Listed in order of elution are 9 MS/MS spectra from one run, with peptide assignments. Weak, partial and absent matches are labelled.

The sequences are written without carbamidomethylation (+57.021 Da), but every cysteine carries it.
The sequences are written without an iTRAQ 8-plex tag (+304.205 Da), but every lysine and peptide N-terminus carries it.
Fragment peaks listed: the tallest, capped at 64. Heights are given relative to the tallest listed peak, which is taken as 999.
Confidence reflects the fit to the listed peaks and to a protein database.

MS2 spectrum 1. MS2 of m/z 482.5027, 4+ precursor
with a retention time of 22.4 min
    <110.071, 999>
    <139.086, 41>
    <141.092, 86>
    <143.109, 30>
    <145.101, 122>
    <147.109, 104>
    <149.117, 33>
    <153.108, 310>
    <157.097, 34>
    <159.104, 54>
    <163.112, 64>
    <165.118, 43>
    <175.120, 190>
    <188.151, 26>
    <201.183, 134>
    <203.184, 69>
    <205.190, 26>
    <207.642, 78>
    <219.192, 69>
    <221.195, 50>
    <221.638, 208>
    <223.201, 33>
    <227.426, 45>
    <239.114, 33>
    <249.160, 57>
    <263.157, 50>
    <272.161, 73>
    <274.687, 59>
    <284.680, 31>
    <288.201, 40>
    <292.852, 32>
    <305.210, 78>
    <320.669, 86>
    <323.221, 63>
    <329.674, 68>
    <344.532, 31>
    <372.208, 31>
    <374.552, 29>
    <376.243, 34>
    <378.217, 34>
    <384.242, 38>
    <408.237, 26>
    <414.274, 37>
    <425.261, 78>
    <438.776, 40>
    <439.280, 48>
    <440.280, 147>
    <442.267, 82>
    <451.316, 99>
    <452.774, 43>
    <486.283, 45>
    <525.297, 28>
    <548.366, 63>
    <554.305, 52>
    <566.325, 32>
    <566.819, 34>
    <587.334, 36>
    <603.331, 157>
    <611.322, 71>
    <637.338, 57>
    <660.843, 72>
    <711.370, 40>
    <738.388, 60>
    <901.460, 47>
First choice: not identified

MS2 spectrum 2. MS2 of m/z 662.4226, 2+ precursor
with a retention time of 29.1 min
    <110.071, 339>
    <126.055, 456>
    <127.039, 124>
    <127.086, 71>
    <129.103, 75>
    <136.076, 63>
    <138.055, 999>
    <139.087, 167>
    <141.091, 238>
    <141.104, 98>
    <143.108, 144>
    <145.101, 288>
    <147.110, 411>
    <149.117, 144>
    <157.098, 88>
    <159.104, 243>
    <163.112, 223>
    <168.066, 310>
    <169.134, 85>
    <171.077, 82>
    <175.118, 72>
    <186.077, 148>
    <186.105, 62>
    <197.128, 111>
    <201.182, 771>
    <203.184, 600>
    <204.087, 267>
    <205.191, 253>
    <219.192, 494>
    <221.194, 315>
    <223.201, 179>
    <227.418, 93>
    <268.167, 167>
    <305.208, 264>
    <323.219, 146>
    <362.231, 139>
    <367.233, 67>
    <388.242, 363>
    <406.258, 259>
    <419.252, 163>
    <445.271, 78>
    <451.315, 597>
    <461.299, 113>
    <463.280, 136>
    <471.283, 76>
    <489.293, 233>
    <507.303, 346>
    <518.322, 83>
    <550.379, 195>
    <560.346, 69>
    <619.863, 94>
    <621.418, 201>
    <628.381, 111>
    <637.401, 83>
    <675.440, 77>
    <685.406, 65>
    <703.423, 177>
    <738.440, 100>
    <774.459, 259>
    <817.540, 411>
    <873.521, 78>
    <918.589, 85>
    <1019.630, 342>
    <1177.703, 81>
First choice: TTPVAVK, 0.70
Annotated peaks: 305.208 whole tag | 367.233 int(PVAV) | 406.258 b1 | 451.315 y1 | 489.293 b2-H2O | 507.303 b2 | 550.379 y2 | 621.418 y3 | 685.406 b4-H2O | 703.423 b4 | 774.459 b5 | 817.540 y5 | 873.521 b6 | 918.589 y6

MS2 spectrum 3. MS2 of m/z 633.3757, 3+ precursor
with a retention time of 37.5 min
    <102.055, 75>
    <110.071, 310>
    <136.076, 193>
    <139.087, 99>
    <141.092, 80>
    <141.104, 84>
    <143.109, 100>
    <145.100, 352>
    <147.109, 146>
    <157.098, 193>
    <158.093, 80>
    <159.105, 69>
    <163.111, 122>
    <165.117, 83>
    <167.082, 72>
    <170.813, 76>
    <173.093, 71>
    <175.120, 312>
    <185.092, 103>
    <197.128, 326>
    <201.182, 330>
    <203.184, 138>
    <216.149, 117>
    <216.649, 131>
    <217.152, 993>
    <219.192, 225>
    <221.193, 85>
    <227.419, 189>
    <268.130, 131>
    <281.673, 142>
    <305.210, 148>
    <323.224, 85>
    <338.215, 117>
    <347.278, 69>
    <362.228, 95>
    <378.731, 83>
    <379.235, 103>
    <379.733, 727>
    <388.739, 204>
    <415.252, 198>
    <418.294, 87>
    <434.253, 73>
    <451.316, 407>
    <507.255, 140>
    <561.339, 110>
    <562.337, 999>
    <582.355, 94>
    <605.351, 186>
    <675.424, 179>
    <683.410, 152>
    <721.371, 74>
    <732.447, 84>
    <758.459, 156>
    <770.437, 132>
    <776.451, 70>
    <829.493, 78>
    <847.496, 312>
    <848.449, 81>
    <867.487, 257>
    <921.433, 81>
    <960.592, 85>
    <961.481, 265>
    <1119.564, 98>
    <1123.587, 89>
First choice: no peptide assigned

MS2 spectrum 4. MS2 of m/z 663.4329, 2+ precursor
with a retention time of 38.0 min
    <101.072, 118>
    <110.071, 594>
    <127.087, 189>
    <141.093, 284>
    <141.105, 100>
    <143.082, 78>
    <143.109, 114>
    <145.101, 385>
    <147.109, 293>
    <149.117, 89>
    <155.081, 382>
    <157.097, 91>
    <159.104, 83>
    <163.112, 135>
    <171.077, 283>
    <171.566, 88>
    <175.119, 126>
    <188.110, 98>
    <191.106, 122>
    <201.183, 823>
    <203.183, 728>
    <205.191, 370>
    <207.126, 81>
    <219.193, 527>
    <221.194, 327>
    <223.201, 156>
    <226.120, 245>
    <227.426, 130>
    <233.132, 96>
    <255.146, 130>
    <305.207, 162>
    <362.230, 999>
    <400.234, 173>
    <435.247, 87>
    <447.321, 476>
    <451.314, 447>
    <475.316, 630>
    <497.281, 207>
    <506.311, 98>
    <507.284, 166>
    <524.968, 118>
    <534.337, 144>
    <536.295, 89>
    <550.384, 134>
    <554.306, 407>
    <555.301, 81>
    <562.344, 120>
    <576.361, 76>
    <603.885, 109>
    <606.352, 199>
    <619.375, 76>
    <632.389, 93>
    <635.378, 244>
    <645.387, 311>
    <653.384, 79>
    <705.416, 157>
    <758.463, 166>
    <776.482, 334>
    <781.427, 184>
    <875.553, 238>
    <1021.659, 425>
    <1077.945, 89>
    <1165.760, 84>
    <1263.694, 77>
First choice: GLSTLVK, 0.45
Annotated peaks: 362.230 b1 | 447.321 a2 | 451.314 y1 | 475.316 b2 | 550.384 y2 | 562.344 b3 | 645.387 b4-H2O | 758.463 b5-H2O | 776.482 b5 | 875.553 b6

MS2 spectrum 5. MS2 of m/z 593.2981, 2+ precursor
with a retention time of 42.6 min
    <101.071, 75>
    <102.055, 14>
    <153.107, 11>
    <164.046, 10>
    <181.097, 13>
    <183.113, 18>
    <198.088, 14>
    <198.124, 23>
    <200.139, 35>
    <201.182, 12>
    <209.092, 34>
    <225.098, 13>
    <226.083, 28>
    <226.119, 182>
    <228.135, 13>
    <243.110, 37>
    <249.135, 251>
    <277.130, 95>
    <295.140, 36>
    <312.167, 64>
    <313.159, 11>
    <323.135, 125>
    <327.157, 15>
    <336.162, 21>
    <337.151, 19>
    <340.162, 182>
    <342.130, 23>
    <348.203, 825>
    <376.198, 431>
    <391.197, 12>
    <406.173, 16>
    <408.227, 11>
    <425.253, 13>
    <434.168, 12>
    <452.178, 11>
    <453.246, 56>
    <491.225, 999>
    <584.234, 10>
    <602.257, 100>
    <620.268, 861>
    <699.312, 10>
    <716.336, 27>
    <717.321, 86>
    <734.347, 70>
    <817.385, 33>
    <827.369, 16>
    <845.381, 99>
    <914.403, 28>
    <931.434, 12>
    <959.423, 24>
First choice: none found

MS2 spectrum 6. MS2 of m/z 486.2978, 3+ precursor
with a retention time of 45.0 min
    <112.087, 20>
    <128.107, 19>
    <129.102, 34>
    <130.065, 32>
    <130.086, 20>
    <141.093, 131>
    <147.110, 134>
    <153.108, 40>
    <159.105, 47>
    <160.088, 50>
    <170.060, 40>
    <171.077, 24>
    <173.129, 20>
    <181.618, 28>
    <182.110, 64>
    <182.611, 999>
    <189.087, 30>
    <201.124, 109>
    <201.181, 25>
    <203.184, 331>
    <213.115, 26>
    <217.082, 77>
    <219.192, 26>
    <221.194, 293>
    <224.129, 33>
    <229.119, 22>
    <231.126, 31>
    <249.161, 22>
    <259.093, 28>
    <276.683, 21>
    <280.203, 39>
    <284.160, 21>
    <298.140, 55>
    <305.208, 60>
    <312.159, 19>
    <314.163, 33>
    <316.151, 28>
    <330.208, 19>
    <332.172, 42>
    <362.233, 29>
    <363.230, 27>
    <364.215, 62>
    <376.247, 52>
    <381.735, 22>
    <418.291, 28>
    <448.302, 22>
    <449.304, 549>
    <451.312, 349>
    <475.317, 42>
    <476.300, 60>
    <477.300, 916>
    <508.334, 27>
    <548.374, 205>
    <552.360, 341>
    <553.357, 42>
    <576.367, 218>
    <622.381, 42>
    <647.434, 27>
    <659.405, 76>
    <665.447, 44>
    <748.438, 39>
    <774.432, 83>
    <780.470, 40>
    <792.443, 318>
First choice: ATTVDLTK, 0.75
Annotated peaks: 173.129 int(TV-CO) | 201.124 int(TV) | 276.683 y2^2 | 305.208 whole tag | 376.247 b1 | 381.735 y4-H2O^2 | 449.304 a2 | 451.312 y1 | 477.300 b2 | 552.360 y2 | 647.434 y3-H2O | 659.405 b4-H2O | 665.447 y3 | 774.432 b5-H2O | 780.470 y4 | 792.443 b5

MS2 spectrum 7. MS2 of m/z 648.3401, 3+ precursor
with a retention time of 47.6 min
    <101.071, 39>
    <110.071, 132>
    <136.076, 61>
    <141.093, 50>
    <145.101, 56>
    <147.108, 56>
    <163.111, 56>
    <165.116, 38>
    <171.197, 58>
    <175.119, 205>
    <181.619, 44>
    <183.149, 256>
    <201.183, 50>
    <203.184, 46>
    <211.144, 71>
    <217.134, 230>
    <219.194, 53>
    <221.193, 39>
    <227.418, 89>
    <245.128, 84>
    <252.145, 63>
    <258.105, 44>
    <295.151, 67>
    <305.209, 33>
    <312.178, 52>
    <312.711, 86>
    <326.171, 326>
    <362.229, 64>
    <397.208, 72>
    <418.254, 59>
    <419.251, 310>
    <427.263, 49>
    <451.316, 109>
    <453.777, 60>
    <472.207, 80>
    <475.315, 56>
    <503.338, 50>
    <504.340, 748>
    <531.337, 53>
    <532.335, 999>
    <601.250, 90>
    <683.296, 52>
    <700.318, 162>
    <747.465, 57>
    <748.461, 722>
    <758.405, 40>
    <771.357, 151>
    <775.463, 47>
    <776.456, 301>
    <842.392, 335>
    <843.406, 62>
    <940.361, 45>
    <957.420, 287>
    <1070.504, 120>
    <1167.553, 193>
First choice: no confident match

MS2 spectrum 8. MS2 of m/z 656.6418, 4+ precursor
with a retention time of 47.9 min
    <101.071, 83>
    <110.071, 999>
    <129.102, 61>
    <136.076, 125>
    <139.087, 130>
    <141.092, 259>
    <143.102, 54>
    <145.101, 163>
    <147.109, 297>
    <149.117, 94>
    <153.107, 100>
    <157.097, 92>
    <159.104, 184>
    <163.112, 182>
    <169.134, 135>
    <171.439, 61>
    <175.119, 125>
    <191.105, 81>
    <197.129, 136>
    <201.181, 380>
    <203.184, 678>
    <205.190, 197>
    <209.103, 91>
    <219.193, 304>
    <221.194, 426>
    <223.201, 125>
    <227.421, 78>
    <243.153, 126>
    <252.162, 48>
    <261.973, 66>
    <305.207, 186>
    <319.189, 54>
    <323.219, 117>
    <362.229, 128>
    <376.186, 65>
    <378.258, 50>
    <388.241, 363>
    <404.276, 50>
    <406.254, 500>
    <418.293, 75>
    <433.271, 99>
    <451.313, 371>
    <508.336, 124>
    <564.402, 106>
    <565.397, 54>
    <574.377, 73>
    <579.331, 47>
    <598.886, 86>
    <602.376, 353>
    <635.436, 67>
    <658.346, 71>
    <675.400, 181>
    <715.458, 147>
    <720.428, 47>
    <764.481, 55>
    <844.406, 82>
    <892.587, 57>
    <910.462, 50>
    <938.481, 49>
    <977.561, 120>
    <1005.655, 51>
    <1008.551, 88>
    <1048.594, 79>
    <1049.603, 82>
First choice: TPVLFDAHEIKEAIK, 0.99
Bond coverage: 10 of 14 | Protein's organism: Capra hircus
Annotated peaks: 110.071 immonium H | 376.186 int(LFD) | 378.258 a1 | 406.254 b1 | 451.313 y1 | 564.402 y2 | 574.377 a3 | 598.886 y5^2 | 602.376 b3 | 635.436 y3 | 715.458 b4 | 764.481 y4 | 977.561 b6 | 1048.594 b7 | 1049.603 b7 isotope

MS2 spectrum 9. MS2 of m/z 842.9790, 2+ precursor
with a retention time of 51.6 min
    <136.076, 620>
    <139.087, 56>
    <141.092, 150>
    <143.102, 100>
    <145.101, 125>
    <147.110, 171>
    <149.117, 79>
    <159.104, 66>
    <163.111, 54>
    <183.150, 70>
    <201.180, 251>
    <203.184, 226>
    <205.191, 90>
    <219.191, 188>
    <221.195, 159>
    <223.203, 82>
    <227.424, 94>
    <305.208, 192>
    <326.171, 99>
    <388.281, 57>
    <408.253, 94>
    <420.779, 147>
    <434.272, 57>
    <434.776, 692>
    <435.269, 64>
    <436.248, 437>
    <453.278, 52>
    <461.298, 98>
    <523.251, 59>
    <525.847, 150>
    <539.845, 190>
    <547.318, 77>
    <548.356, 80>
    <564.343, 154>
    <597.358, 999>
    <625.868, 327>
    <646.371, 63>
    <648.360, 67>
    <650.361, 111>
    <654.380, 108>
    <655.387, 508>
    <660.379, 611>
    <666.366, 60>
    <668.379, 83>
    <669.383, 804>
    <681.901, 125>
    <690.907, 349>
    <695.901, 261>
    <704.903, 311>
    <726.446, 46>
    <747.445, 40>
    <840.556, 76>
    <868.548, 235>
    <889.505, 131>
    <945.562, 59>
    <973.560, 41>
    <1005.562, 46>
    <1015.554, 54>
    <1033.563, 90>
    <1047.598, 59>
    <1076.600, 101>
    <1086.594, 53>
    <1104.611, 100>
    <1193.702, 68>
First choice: no peptide assigned

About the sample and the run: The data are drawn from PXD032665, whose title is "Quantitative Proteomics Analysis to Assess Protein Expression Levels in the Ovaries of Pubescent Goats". This sample is of Capra hircus origin. Recorded for this sample: strain: Anhui white goat; material: ovary; itraq mix: prepubertal and pubertal ovaries. Protein cleavage by trypsin. Tandem mass spectra were obtained on Q Exactive HF.